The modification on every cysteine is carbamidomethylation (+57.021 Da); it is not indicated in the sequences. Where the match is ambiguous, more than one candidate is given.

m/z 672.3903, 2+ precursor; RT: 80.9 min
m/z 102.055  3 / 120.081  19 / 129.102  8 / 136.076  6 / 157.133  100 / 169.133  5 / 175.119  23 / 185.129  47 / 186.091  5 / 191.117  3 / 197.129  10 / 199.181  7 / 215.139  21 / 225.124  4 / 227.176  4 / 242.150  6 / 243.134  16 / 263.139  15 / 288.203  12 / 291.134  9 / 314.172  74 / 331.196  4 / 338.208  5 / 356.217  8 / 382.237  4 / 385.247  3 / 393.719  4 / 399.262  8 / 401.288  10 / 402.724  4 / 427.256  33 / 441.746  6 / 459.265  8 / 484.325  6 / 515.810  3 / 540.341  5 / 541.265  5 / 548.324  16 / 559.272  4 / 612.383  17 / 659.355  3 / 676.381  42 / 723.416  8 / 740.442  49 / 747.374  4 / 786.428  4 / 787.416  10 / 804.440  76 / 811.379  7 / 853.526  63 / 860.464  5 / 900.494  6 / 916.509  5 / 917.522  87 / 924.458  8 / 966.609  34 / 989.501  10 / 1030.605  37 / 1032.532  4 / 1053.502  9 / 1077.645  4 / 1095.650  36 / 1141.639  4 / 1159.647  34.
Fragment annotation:
157.133 a2
917.522 y7
804.440 y6
314.172 b3
853.526 y7-64
740.442 y6-64
185.129 b2
676.381 y5
1030.605 y8
1095.650 y9-64
1159.647 y9
966.609 y8-64
427.256 b4
175.119 y1
215.139 int(IE-28)
612.383 y5-64
548.324 y4
243.134 int(IE)
288.203 y2
787.416 y6-17
401.288 y3
459.265 y7^2+
399.262 a4
356.217 int(IEI)
199.181 int(IL-28)
900.494 y7-17
242.150 int(LQ)
484.325 y4-64
338.208 int(IEI-18)
540.341 b5
402.724 y6^2+
227.176 int(IL)
1141.639 y9-18
225.124 int(IE-18)
515.810 y8^2+
659.355 y5-17
102.055 immonium E
Peptide matches:
1. AIEILQQM(+15.99)LLR, very strong
Molecular formula: C59H106N16O17S; Calculated mass: 1342.7643 Da; Precursor error: +1.3 ppm; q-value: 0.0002; Source protein: Uncharacterized protein (KIW84_061836, A0A9D4W633); Location: 367-377; Taxon: Pisum sativum; Neutral mass: 1342.766 Da

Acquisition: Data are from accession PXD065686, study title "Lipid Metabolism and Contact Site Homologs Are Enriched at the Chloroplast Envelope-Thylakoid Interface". Sampled organism(s): Lathyrus oleraceus. Sample conditions: material: chloroplast membrane fraction; extract: sucrose gradient membrane fraction, in-gel tryptic digest. Digestion enzyme: trypsin. Mass spectrometer: Orbitrap Eclipse.